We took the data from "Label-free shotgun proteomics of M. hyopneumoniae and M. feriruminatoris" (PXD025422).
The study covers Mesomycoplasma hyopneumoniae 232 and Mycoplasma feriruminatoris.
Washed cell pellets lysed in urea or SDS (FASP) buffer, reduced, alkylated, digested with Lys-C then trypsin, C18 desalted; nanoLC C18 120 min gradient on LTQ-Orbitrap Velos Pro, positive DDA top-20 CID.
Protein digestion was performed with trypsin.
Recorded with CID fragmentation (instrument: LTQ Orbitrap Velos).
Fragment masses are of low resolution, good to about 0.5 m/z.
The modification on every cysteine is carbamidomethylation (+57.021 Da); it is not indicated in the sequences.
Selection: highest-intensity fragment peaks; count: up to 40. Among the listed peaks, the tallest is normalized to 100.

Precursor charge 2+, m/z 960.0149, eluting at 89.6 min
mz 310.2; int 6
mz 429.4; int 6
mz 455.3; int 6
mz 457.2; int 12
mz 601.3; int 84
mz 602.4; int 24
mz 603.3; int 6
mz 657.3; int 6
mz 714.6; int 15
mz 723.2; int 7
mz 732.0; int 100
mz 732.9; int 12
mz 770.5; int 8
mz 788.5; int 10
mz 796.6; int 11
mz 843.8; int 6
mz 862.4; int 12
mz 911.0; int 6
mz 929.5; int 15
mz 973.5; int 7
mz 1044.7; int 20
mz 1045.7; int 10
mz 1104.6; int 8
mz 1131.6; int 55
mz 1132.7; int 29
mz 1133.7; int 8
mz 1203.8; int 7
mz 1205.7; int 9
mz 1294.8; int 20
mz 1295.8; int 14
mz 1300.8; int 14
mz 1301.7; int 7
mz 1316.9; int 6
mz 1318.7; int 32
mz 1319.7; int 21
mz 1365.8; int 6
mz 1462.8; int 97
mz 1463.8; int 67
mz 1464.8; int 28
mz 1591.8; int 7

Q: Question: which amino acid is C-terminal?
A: Lysine [K].

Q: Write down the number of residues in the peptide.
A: 17 residues long.

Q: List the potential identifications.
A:
1) ITIEPAYSDSQIPMLIK - 0.99

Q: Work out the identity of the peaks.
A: 732.0 -> y13²⁺; 1462.8 -> y13; 601.3 -> y5; 1463.8 -> y13 iso1; 1131.6 -> y10; 1318.7 -> b12; 1132.7 -> y10 iso1; 602.4 -> y5 iso1; 1319.7 -> b12 iso1; 1294.8 -> y11; 1044.7 -> y9; 929.5 -> y8; 714.6 -> y6; 1295.8 -> y11 iso1; 1300.8 -> b12-H2O; 457.2 -> b4; 796.6 -> y14²⁺; 1045.7 -> y9 iso1; 788.5 -> b7; 1205.7 -> b11; 770.5 -> b7-H2O; 723.2 -> y13-H2O²⁺; 1591.8 -> y14; 973.5 -> b9-NH3; 429.4 -> a4; 1365.8 -> y12; 310.2 -> b3-H2O

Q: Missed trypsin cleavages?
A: Zero missed sites.

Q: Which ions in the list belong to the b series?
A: b4, b7, b11 and b12.

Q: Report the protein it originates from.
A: Probable cytosol aminopeptidase (pepA, Q600J3, Mesomycoplasma hyopneumoniae), residues 20 to 36.

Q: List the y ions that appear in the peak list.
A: y5, y6, y8, y9, y10, y11, y12, y13 and y14.